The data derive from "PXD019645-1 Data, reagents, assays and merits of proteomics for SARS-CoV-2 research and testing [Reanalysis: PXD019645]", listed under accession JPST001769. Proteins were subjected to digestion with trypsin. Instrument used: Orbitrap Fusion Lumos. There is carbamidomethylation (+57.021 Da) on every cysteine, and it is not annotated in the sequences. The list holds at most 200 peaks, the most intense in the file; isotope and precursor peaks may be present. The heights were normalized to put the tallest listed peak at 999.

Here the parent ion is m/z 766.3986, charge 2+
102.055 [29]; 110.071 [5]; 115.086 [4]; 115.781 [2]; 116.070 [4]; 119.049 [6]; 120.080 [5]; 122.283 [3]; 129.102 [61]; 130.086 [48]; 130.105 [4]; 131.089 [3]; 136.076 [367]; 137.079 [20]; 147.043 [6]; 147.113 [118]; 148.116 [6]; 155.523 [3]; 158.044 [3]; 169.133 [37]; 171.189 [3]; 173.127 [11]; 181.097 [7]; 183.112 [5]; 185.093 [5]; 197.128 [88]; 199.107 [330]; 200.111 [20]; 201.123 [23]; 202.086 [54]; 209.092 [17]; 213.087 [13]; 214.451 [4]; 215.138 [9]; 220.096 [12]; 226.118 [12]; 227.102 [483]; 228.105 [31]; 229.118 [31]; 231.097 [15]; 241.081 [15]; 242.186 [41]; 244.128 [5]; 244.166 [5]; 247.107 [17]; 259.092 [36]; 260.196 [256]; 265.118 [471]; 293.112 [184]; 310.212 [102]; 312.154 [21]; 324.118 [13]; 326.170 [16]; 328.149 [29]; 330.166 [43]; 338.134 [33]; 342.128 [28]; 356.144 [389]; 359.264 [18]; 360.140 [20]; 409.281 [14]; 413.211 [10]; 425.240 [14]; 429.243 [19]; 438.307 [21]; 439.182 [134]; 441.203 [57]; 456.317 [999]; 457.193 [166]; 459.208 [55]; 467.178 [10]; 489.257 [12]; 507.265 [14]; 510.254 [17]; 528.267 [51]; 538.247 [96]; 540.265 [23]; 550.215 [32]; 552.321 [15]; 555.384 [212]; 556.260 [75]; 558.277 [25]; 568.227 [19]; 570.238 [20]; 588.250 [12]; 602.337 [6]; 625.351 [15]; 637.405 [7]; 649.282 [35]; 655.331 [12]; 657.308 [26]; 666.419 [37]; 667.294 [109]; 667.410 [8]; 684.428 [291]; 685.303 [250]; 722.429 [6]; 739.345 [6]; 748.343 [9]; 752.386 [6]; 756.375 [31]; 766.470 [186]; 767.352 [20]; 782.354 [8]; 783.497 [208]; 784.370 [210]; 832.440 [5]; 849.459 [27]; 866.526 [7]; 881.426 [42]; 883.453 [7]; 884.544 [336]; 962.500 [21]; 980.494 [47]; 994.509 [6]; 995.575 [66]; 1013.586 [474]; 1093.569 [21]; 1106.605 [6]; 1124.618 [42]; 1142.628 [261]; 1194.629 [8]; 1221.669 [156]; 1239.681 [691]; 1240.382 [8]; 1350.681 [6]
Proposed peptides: {"YEPEETVEVPVLK": "confident"}
Chemical formula: C70H110N14O24
Precursor mass error: +0.6 ppm
Intensity explained: 82%
Cleavages seen: 11 of 12
Measured neutral mass: 1530.783 Da
Fragment annotation:
102.06 → imm E
129.10 → y1-H2O
130.09 → y1-NH3
130.11 → y1-H2O iso1
131.09 → y1-NH3 iso1
136.08 → imm Y
137.08 → imm Y iso1
147.11 → y1
148.12 → y1 iso1
169.13 → int VP-CO
173.13 → int TV-CO
183.11 → int TV-H2O
197.13 → int VP
199.11 → int EP-CO
200.11 → int EP-CO iso1
201.12 → int TV
209.09 → int EP-H2O
213.09 → int ET-H2O
227.10 → int EP
228.11 → int EP iso1
229.12 → int VE
231.10 → int ET
241.08 → int EE-H2O
242.19 → y2-H2O
259.09 → int EE
260.20 → y2
265.12 → a2
293.11 → b2
310.21 → int PVL
312.15 → int ETV-H2O
326.17 → int EVP
330.17 → int ETV
338.13 → int EPE-H2O
342.13 → int EET-H2O
356.14 → int EPE
359.26 → y3
360.14 → int EET
409.28 → int VPVL
425.24 → int VEVP
438.31 → y4-H2O
456.32 → y4
457.19 → int PEET
459.21 → int EETV
555.38 → y5
556.26 → int PEETV
666.42 → y6-H2O
684.43 → y6
685.30 → int PEETVE
783.50 → y7
866.53 → y8-H2O
884.54 → y8
995.58 → y9-H2O
1013.59 → y9
1124.62 → y10-H2O
1142.63 → y10
1221.67 → y11-H2O
1239.68 → y11